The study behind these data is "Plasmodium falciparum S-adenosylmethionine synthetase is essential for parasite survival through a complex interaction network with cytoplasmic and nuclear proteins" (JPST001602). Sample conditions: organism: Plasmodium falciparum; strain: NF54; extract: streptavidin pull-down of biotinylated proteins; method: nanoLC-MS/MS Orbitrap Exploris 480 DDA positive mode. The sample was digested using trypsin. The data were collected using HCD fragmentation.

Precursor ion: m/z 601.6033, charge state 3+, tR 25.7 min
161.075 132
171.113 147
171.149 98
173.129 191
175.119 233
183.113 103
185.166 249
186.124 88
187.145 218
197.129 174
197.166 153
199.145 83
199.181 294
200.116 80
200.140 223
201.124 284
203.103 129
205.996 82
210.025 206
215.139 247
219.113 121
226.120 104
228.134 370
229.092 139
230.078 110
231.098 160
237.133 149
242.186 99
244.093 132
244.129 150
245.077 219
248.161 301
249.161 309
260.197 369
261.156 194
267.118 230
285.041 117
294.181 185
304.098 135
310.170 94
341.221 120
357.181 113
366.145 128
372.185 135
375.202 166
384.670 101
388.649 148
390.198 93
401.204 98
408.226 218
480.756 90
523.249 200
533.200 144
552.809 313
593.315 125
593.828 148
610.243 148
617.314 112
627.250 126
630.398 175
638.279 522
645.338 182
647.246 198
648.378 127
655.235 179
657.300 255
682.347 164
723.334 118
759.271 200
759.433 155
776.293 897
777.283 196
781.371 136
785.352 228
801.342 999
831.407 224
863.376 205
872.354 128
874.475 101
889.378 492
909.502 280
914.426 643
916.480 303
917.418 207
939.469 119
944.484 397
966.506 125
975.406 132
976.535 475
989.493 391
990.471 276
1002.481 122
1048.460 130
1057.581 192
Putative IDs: {"KDEC(+57.02)NELLYDDNFK": "near certain, 99%"}
Elemental formula: C77H115N19O29S
Precursor mass error: +2.9 ppm
Intensity explained: 27%
Bond coverage: 10 of 13
Ion assignments:
y6+: 801.342
b6+: 776.293
y7+: 914.426
y5+: 638.279
b7+: 889.378
y3+: 408.226
y4+: 523.249
b6-NH3+: 759.271
b5+: 647.246
y2+: 294.181
b2+: 244.129
b6++: 388.649
b4+: 533.200
b7-NH3+: 872.354
b2-H2O+: 226.120